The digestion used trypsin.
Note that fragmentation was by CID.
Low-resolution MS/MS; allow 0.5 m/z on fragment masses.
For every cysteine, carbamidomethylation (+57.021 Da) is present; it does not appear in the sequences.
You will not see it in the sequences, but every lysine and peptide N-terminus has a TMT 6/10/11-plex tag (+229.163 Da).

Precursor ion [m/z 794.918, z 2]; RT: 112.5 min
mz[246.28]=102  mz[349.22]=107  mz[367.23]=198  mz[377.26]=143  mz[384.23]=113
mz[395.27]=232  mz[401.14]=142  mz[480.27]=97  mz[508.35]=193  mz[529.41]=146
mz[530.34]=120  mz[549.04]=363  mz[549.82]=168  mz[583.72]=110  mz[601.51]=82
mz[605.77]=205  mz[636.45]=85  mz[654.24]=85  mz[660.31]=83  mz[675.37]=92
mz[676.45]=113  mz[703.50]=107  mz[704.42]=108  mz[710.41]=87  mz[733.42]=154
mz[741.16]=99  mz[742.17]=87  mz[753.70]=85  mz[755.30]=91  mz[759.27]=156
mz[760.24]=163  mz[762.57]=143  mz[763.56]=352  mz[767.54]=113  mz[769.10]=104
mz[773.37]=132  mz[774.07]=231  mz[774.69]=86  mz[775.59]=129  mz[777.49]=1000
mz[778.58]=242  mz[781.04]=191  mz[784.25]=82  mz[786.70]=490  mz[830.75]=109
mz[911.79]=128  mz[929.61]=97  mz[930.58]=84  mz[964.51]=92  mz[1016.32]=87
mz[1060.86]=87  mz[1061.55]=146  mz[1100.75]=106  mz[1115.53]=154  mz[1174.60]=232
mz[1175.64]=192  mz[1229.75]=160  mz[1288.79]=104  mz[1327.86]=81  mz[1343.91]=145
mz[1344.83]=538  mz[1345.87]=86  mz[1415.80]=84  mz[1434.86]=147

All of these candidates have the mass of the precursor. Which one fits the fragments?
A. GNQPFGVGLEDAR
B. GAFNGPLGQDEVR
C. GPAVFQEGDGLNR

A, which is GNQPFGVGLEDAR. Matched b and y ion counts: 11 for A, 3 for B and 2 for C.

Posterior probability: 98%
Fragment annotation: 246.28 y2, 660.31 y6, 1060.86 y10, 401.14 b2, 529.41 b3, 773.37 b5, 929.61 b7, 1343.91 b11, 384.23 b2-NH3